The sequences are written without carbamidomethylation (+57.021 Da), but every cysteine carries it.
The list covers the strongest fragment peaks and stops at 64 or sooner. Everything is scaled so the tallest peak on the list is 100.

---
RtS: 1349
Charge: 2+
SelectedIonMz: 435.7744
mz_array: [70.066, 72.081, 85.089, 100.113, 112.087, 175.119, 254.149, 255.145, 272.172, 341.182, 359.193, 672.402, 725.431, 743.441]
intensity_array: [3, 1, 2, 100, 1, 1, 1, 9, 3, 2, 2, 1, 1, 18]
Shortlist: no reliable match
Precursor neutral mass: 869.534 Da

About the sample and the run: Digested with trypsin. Fragmentation was done with HCD.